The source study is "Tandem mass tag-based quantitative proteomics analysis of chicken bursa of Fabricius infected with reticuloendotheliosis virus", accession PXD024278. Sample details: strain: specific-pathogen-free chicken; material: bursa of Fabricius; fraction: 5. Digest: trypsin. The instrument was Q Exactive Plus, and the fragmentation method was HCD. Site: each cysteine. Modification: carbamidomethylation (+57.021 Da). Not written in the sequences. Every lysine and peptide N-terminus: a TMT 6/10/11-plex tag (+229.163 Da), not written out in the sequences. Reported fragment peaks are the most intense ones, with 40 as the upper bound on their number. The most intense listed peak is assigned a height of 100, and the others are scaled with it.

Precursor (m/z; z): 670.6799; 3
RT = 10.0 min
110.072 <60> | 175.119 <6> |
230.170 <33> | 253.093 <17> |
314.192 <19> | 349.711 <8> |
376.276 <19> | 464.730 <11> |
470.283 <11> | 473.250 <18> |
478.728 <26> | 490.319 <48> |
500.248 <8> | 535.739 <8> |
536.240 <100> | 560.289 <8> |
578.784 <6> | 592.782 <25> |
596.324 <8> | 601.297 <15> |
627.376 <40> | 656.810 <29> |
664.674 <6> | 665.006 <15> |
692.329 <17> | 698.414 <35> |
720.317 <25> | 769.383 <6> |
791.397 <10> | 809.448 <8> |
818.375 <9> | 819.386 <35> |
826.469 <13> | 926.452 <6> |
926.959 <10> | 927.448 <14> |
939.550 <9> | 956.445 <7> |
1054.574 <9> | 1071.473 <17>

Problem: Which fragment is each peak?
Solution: 110.072 = imm. H | 230.170 = cleaved tag | 253.093 = internal-HD | 314.192 = y3++ | 349.711 = y4++ | 376.276 = y1 | 470.283 = y6++ | 473.250 = b2 | 478.728 = b6++ | 490.319 = y2 | 536.240 = b7++ | 560.289 = b3 | 592.782 = b8++ | 596.324 = y8++ | 627.376 = y3 | 656.810 = b9++ | 664.674 = prec-H2O+++ | 665.006 = prec-NH3+++ | 692.329 = b10++ | 698.414 = y4 | 720.317 = b4 | 769.383 = y11++ | 809.448 = y5-NH3 | 819.386 = b5 | 826.469 = y5 | 939.550 = y6 | 956.445 = b6 | 1054.574 = y7 | 1071.473 = b7

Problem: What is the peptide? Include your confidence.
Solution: QDSCVHDLQAHNK (confidence 99%)

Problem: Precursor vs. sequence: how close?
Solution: Theory gives m/z 670.6791; the error is then +1.2 ppm.